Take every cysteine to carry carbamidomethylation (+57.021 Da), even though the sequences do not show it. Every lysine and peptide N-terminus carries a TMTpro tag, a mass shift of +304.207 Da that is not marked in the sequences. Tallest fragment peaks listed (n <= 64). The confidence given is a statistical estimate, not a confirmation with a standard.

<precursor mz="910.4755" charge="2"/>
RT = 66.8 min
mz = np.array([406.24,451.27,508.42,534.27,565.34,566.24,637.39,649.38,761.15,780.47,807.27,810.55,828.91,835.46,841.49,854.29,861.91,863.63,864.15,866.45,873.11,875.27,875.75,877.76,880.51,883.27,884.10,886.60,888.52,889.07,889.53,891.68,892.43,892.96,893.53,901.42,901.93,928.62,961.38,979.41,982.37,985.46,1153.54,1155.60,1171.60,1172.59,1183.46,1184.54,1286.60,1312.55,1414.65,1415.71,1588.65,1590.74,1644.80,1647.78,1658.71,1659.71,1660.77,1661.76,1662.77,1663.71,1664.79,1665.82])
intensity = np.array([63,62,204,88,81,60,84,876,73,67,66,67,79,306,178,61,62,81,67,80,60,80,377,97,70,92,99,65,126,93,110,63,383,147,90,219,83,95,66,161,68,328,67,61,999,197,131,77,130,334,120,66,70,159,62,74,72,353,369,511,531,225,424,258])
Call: TQDWGSGFEGK
Chance of being right: 0.99
Elemental formula: C69[13C]14H124N16[15N]4O25
Monoisotopic mass: 1818.9398 Da
Mass error: -1.8 ppm
Backbone bonds with an ion: 9 of 10
From protein: chitinase (KY5_5494c, A0A291QFX2)
Position in protein: 57-67
Observed mass: 1818.936 Da
Stretches of unproven order: G7-F8
Fragment ions: 406.24: b1 | 451.27: y1 | 508.42: y2 | 534.27: b2 | 637.39: y3 | 649.38: b3 | 807.27: a4 | 835.46: b4 | 841.49: y5 | 892.43: b5 | 901.42: p-H2O(2+) | 928.62: y6 | 961.38: b6-H2O | 979.41: b6 | 985.46: y7 | 1153.54: y8-H2O | 1155.60: a8 | 1171.60: y8 | 1172.59: y8 M+1 | 1183.46: b8 | 1184.54: b8 M+1 | 1286.60: y9 | 1312.55: b9 | 1414.65: y10 | 1415.71: y10 M+1

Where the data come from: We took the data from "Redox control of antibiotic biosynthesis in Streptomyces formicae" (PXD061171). The sample comes from Streptomyces formicae. Sample conditions: material: whole-cell biomass; medium: SFM agar; time: 5 days growth. Proteolytic enzyme: trypsin. The instrument in this experiment was Orbitrap Eclipse; ions were fragmented by CID. The fragment scans are low resolution (about ±0.5 m/z).